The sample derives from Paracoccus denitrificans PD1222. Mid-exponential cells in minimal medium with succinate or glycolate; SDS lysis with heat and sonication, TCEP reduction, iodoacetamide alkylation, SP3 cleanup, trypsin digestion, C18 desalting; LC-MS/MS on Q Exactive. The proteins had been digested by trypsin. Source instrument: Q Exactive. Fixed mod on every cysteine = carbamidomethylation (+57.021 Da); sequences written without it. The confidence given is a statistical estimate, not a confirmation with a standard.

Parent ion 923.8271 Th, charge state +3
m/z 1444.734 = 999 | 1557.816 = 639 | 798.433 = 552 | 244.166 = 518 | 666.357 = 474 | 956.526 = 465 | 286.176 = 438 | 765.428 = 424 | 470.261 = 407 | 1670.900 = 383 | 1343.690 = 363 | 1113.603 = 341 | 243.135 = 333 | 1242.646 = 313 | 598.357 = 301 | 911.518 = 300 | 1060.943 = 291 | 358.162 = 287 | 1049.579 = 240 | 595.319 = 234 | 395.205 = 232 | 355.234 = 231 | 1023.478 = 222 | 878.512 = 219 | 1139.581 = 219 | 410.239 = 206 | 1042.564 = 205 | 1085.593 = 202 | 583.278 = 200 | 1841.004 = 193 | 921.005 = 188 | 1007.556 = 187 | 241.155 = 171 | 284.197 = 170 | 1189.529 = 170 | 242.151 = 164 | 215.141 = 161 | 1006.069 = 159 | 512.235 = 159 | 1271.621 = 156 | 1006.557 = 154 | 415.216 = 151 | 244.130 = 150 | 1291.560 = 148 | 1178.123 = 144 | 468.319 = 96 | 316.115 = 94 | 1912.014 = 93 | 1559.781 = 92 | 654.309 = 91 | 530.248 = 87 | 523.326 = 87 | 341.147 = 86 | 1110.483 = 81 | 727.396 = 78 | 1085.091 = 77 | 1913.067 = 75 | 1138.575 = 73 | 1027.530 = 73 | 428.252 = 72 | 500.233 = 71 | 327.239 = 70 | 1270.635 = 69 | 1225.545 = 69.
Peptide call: TALEDAASVAGLLITTEAMIAEKPEPK 0.99
Chemical formula: C121H205N29O42S
Calculated mass: 2768.4518 Da
Share of listed intensity explained: 66%
Backbone bonds with an ion: 21 of 26
Protein: Chaperonin GroEL (groEL1, A1B877)
Position in protein: 503-529
Organism: Paracoccus denitrificans
Neutral mass: 2768.459 Da
Residues the ladder does not order: T1-L3, G11-L12, P24-E25, P26-K27
Identified fragments: 215.141 -> internal IT | 242.151 -> internal AGL | 243.135 -> internal LE | 244.166 -> y2 | 284.197 -> internal GLL | 286.176 -> b3 | 316.115 -> internal EDA | 355.234 -> internal AGLL | 358.162 -> internal LED | 415.216 -> b4 | 470.261 -> y4 | 512.235 -> b5-H2O | 530.248 -> b5 | 583.278 -> b6-H2O | 598.357 -> y5 | 654.309 -> b7-H2O | 727.396 -> y6 | 798.433 -> y7 | 911.518 -> y8 | 921.005 -> y17++ | 956.526 -> y18++ | 1006.069 -> y19++ | 1042.564 -> y9 | 1049.579 -> y20++ | 1085.091 -> y21++ | 1113.603 -> y10 | 1178.123 -> y23++ | 1242.646 -> y11 | 1343.690 -> y12 | 1444.734 -> y13 | 1557.816 -> y14 | 1670.900 -> y15 | 1841.004 -> y17 | 1912.014 -> y18
Probable second peptide in the scan: GLDYHLVDLTEDDAAMELVASLGYR/3 at m/z 922.79, with 395.205 -> y3 | 595.319 -> y5 | 666.357 -> y6 | 765.428 -> y7 | 878.512 -> y8 | 1007.556 -> y9